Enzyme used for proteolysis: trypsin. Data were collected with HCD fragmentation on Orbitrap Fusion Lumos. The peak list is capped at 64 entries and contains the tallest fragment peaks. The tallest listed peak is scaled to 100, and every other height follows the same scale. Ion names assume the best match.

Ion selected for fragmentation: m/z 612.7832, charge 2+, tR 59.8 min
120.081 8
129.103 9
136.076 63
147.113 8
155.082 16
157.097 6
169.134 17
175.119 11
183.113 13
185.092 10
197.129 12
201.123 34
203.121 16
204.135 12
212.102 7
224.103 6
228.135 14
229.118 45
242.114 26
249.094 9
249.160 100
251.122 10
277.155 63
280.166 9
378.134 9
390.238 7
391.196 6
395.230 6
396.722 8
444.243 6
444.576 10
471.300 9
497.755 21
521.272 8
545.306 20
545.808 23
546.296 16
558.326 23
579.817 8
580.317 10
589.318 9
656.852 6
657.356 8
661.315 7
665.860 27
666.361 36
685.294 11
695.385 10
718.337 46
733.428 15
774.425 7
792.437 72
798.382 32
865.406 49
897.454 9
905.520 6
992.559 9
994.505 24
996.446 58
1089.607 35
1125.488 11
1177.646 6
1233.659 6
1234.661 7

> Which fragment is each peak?
996.446 is y8, 865.406 is y7, 718.337 is y6, 229.118 is b2, 201.123 is a2, 175.119 is y1, 1125.488 is y9, 120.081 is Imm-F, 661.315 is y5

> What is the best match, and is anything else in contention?
VEMFGDEIER
Match confidence: near certain
Looks chimeric with: LYLNPGSPSLPHSGPLGK [z=3] - 147.113 is y1, 204.135 is y2, 277.155 is b2, 390.238 is b3, 558.326 is y6, 695.385 is y7, 792.437 is y8, 905.520 is y9, 992.559 is y10, 1089.607 is y11, 1233.659 is y13